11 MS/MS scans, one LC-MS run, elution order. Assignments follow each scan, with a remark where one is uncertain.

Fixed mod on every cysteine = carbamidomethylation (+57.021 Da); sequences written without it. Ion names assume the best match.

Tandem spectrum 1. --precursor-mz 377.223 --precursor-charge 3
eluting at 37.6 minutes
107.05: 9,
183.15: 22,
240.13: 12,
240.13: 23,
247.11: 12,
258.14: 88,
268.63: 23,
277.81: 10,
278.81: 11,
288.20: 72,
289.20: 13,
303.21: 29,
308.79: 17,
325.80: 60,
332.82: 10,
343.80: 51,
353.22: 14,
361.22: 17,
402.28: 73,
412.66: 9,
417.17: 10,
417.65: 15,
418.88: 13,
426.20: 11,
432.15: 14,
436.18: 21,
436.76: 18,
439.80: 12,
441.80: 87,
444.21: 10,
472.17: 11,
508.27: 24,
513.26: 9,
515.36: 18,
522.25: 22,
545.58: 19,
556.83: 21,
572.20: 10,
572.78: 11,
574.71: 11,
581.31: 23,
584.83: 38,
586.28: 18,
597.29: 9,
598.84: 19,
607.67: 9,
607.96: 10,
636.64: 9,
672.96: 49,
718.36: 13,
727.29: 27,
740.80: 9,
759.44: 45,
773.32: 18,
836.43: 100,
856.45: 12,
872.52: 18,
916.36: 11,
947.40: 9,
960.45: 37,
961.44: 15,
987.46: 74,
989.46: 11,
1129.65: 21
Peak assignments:
| m/z | ion |
|---|---|
| 240.13 | b_2-H2O |
| 258.14 | b_2 |
| 303.21 | y_2 |
| 353.22 | b_3-H2O |
| 402.28 | y_3 |
| 436.76 | y_7(2+) |
| 515.36 | y_4 |
| 597.29 | b_5-H2O |
| 759.44 | y_6 |
| 872.52 | y_7 |
| 1129.65 | precursor |
First choice: EKIDEIVKR, 0.99
Chemical formula: C49H88N14O16

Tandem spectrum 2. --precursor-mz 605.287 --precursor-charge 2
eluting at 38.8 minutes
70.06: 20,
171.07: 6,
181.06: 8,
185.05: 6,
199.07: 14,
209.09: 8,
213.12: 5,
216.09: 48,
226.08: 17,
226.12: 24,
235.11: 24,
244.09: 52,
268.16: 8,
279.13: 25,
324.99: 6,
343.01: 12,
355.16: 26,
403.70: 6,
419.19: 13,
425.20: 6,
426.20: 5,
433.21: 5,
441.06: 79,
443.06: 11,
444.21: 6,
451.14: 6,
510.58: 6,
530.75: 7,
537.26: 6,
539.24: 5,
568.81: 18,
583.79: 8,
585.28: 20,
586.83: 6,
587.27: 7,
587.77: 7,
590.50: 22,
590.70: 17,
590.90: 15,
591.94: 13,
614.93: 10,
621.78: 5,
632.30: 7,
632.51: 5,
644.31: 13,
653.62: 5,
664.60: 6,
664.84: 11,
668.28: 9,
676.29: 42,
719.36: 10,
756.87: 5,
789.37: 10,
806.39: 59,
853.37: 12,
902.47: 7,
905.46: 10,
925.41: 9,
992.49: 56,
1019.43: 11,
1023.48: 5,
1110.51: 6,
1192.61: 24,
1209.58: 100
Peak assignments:
| m/z | ion |
|---|---|
| 425.20 | y_3 |
| 539.24 | y_4 |
| 668.28 | y_5 |
| 853.37 | y_7 |
| 1023.48 | y_9 |
| 1110.51 | y_10 |
| 1209.58 | precursor |
First choice: VSVANAENYDK, 0.90
Chemical formula: C51H80N14O20

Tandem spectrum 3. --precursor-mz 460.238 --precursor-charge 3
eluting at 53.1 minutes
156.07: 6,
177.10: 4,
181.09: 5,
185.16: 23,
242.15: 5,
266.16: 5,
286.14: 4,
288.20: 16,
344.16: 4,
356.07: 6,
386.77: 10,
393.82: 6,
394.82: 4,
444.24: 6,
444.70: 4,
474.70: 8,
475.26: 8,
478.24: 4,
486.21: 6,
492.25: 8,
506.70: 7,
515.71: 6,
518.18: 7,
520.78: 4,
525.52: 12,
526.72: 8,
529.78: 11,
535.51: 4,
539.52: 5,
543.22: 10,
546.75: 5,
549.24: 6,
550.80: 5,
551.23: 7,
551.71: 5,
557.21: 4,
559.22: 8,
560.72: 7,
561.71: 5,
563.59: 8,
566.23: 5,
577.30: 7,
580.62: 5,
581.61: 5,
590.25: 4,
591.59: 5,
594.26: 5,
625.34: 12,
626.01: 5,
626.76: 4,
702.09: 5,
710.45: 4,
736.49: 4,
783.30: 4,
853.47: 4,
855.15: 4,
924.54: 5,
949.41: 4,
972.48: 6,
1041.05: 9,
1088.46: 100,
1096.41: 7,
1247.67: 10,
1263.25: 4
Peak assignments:
| m/z | ion |
|---|---|
| 288.20 | y_2 |
| 478.24 | y_8-NH3(2+) |
| 550.80 | y_9(2+) |
| 972.48 | y_8 |
| 1247.67 | y_10 |
First choice: MFKPETLEDIR, 0.90
Chemical formula: C61H99N15O19S

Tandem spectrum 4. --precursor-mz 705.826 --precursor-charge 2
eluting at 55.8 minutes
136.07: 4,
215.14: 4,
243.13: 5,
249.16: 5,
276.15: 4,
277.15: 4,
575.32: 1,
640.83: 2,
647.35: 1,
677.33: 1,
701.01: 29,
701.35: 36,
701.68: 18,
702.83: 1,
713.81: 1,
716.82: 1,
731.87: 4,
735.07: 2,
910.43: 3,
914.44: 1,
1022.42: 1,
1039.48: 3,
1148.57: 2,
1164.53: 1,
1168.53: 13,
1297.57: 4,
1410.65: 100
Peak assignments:
| m/z | ion |
|---|---|
| 215.14 | a_2 |
| 243.13 | b_2 |
| 276.15 | y_2 |
| 575.32 | y_4 |
| 910.43 | y_7 |
| 1022.42 | b_8 |
| 1039.48 | y_8 |
| 1168.53 | y_9 |
| 1297.57 | y_10 |
| 1410.65 | precursor |
First choice: IEEEGYDWIKE, 0.99
Chemical formula: C64H91N13O23

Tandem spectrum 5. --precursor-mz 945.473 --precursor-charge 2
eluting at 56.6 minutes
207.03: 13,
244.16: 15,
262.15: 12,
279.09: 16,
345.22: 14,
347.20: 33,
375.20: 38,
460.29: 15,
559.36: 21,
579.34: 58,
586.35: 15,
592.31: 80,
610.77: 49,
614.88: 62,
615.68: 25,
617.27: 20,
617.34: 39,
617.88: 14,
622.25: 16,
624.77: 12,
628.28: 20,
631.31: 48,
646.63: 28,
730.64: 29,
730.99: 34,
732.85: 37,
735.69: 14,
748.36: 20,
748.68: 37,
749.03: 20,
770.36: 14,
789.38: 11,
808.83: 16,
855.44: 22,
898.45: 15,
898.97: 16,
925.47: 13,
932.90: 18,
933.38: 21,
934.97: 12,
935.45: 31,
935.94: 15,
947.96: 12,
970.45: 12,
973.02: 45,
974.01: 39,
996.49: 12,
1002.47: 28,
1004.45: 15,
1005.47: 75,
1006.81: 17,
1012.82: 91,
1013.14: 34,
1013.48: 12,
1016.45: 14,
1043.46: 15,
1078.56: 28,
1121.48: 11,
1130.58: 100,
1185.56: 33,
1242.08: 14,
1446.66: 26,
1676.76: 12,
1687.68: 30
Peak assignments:
| m/z | ion |
|---|---|
| 244.16 | y_2 |
| 789.38 | y_14(2+) |
| 1078.56 | y_10 |
First choice: VNVQENQGIEYAGMLPK, 0.60

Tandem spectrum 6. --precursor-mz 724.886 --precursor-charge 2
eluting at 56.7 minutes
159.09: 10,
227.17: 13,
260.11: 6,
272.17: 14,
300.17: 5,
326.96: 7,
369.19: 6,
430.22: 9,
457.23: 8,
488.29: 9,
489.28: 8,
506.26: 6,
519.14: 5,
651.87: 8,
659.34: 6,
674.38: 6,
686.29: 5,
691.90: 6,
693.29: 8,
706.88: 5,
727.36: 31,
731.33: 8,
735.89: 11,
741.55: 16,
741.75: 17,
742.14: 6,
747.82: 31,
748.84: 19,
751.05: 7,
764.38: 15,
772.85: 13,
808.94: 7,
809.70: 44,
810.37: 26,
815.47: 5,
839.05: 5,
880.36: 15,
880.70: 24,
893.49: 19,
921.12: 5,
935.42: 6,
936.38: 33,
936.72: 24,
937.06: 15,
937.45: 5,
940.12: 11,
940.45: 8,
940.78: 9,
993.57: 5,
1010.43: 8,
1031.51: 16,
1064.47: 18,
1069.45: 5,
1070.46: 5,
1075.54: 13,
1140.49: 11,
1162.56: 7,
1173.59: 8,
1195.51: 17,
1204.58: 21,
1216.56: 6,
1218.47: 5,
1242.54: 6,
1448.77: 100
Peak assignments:
| m/z | ion |
|---|---|
| 457.23 | b_4 |
| 489.28 | y_5 |
| 893.49 | y_8 |
| 1448.77 | precursor |
First choice: VEEVVYQLSGGIR, 0.90
Chemical formula: C64H105N17O21

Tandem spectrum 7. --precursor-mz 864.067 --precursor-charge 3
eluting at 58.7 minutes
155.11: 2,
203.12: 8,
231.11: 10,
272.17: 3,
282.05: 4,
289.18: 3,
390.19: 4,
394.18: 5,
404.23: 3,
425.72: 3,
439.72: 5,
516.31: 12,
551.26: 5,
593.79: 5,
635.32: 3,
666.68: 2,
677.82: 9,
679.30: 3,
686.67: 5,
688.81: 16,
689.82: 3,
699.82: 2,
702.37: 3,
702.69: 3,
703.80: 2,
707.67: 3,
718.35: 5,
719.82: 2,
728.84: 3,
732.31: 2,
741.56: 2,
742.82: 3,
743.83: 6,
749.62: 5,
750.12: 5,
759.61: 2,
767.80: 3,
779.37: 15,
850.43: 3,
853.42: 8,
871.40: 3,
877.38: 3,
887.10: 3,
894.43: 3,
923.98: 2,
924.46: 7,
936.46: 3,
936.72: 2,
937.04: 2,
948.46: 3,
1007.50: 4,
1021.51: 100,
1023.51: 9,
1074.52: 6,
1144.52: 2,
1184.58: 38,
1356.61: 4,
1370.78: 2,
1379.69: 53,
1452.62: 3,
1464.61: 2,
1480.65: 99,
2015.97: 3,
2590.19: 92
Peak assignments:
| m/z | ion |
|---|---|
| 894.43 | y_7 |
| 948.46 | b_8 |
| 1144.52 | y_9 |
| 1356.61 | y_11 |
| 2590.19 | precursor |
First choice: MKNEGIQFQSAPDSYYDELAQR, 0.60

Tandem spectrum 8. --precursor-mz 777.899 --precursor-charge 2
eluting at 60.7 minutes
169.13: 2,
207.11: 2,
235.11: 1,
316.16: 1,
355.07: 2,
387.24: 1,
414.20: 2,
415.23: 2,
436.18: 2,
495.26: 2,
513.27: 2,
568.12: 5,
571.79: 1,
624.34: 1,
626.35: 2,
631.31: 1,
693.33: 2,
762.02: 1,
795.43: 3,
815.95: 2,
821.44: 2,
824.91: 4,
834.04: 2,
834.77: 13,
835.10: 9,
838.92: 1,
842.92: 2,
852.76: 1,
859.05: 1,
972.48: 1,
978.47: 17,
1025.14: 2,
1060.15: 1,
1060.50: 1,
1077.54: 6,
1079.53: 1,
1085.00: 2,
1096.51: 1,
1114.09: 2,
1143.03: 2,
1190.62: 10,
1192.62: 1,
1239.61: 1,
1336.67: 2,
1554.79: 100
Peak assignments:
| m/z | ion |
|---|---|
| 316.16 | b_3 |
| 387.24 | a_4 |
| 415.23 | b_4 |
| 1239.61 | y_10 |
| 1336.67 | y_11 |
| 1554.79 | precursor |
First choice: FAPVPTENIEYFK, 0.90
Chemical formula: C75H107N15O21

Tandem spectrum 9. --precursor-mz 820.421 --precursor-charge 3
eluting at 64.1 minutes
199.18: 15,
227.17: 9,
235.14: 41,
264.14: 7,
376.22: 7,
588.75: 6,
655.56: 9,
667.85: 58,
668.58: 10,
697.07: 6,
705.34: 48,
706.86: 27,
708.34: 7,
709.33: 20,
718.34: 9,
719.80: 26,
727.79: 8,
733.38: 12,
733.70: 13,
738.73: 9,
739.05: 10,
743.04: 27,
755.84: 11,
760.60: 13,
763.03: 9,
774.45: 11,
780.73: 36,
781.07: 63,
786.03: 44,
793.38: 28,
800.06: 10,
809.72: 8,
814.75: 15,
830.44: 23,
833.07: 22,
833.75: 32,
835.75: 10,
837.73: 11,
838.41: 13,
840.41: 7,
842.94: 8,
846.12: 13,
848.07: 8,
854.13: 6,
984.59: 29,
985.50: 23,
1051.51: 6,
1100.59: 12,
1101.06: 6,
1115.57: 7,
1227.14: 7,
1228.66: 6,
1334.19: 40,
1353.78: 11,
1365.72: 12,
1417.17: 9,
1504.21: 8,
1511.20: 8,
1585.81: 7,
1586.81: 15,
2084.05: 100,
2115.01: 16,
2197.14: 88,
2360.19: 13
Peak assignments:
| m/z | ion |
|---|---|
| 774.45 | y_7 |
| 814.75 | precursor-NH3(3+) |
| 842.94 | y_15(2+) |
| 984.59 | y_9 |
| 985.50 | y_18(2+) |
| 1228.66 | y_11 |
| 1365.72 | y_12 |
| 1585.81 | y_14 |
| 2084.05 | y_19 |
| 2197.14 | y_20 |
| 2360.19 | y_21 |
First choice: VYINGDLVGYHEDPIGLTNTIR, 0.90
Chemical formula: C110H171N29O35

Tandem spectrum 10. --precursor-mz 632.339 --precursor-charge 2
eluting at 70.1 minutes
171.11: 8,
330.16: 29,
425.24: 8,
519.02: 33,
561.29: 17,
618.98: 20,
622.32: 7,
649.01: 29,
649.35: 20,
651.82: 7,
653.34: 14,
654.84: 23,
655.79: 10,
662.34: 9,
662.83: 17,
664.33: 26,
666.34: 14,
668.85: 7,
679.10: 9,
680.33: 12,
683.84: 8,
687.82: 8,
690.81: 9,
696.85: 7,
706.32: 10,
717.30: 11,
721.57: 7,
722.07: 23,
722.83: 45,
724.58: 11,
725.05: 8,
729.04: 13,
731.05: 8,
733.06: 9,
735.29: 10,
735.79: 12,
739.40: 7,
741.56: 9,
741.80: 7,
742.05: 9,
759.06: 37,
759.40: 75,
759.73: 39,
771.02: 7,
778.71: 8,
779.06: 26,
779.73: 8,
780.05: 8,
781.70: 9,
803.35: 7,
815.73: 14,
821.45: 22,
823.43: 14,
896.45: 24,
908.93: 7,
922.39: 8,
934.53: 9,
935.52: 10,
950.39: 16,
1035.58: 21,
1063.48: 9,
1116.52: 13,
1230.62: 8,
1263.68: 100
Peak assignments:
| m/z | ion |
|---|---|
| 330.16 | b_3 |
| 425.24 | b_4-H2O |
| 561.29 | y_5 |
| 821.45 | y_7 |
| 934.53 | y_8 |
| 1035.58 | y_9 |
| 1263.68 | precursor |
First choice: DLTLFLGEVEK, 0.90
Chemical formula: C58H94N12O19

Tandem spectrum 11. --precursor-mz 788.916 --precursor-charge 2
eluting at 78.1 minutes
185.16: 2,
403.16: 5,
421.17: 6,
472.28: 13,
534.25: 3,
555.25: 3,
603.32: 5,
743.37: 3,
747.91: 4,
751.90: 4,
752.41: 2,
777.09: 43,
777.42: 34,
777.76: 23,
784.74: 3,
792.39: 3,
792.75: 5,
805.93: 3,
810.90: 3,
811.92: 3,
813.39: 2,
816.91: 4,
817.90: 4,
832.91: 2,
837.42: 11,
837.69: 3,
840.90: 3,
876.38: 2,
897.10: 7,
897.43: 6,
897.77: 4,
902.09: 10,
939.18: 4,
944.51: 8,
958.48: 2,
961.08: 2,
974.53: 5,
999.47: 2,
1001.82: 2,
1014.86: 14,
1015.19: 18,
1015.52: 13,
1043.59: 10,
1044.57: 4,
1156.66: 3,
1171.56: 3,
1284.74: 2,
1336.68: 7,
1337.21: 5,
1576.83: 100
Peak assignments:
| m/z | ion |
|---|---|
| 403.16 | b_3-H2O |
| 421.17 | b_3 |
| 472.28 | y_4 |
| 534.25 | b_4 |
| 603.32 | y_5 |
| 944.51 | y_8 |
| 974.53 | b_8 |
| 1043.59 | y_9 |
| 1156.66 | y_10 |
| 1576.83 | precursor |
First choice: EYQIVDILMPDLK, 0.90
Chemical formula: C72H117N15O22S

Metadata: Source organism: Cuniculiplasma divulgatum. Recorded for this sample: strain: S5 (JCM 30642T); material: cells; medium: modified DSMZ medium 88. Digestion: trypsin.